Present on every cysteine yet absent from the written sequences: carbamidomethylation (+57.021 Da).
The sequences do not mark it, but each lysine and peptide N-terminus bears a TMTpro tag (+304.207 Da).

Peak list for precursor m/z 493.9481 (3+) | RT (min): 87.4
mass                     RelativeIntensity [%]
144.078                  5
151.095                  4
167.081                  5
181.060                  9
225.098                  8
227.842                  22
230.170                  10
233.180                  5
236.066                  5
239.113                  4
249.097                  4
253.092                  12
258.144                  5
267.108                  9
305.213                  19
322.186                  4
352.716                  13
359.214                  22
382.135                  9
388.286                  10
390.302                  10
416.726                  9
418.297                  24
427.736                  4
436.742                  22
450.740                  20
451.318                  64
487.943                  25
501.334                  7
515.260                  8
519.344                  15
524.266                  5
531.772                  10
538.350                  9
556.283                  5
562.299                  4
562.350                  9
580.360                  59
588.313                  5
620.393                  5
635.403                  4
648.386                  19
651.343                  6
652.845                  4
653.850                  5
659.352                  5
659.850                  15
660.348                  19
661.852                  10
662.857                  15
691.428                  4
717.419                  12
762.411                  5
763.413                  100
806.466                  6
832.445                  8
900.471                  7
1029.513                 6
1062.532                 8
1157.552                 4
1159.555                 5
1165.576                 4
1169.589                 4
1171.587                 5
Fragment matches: internal DH-CO 225.098; internal HE-CO 239.113; internal HE-H2O 249.097; internal DH 253.092; internal HE 267.108; cleaved tag 305.213; y3++ 359.214; internal EDH 382.135; a1+ 390.302; y4++ 416.726; b1+ 418.297; b5++ 450.740; y1+ 451.318; p-H2O+++ 487.943; b2-H2O+ 501.334; b6++ 515.260; b2+ 519.344; y6++ 531.772; y2-H2O+ 562.350; y2+ 580.360; a3+ 620.393; b3+ 648.386; y3+ 717.419; b4+ 763.413; y4+ 832.445; b5+ 900.471; b6+ 1029.513; y6+ 1062.532
Top hit: ITEDHEK
Assignment confidence: 0.99
PTMs: only the fixed ones
Calculated mass: 1478.8226 Da
Mass error: -0.1 ppm
Cleavages seen: 6 of 6
Protein: Ribosome production factor 2 homolog (RPF2, Q9H7B2)
Protein's organism: Homo sapiens
Measured neutral mass: 1478.822 Da
Residues whose order the peaks leave open: none

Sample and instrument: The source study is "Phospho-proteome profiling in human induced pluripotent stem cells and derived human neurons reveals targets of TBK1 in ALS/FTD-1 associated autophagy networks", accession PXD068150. Species sampled: Homo sapiens. Recorded for this sample: method: TMTpro 18-plex, Orbitrap HCD MS2. The peptides result from digestion with trypsin. Which fragmentation method? HCD.